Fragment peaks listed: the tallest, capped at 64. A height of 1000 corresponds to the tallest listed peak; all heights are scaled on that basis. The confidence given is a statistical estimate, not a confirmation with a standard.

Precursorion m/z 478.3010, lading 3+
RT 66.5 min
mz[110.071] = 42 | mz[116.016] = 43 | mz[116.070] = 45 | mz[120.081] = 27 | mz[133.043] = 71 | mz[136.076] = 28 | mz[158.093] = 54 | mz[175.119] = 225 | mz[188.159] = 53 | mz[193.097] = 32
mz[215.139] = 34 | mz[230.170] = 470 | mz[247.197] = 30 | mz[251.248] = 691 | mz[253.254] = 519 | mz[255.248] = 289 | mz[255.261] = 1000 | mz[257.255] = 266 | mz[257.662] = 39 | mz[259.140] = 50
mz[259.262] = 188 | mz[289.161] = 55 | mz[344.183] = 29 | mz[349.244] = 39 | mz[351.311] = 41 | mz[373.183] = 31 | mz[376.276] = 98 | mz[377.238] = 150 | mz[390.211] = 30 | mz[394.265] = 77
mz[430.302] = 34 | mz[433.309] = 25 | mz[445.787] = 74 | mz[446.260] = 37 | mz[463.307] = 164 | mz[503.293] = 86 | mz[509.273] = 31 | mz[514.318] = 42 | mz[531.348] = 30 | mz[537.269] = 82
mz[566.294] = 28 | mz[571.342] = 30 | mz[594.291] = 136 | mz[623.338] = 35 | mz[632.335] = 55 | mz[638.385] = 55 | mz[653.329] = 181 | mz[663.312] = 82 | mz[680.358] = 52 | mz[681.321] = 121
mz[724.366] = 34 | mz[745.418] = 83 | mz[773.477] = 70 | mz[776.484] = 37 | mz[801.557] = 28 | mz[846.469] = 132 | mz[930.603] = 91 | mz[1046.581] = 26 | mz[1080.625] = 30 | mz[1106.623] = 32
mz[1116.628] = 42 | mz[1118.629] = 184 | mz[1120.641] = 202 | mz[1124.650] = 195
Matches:
1. [TMT6plex]-K[TMT6plex]TLEINTR, 0.90
Formula: C57[13C]8H115N15[15N]2O18 | Theoretical neutral mass: 1431.8815 Da | Share of listed intensity explained: 18% | Cleavages seen: 6 of 7 | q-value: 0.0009 | Observed mass: 1431.881 Da | Residues whose order the peaks leave open: N6-T7
Assignments: {"158.093": "y1-NH3", "175.119": "y1", "230.170": "intact tag", "259.140": "y2-NH3", "373.183": "y3-NH3", "390.211": "y3", "503.293": "y4", "632.335": "y5", "745.418": "y6", "801.557": "b3", "846.469": "y7", "930.603": "b4"}
Looks chimeric with: [TMT6plex]-FC[Carbamidomethyl]GSAGC[Carbamidomethyl]SK[TMT6plex] (3+, m/z 477.91): y1 376.276, y2 463.307, b2 537.269, b3 594.291, y3 623.338, y4 680.358, b4 681.321

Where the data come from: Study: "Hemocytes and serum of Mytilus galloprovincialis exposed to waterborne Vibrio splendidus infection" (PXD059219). Organism(s): Mytilus galloprovincialis. Sample details: run type: fraction series; material: hemocytes; tmt mix: 5 control and 5 Vibrio splendidus infected pools; fraction: high pH fraction 6. Peptides were generated by digestion with trypsin. Data were collected on LTQ Orbitrap Elite.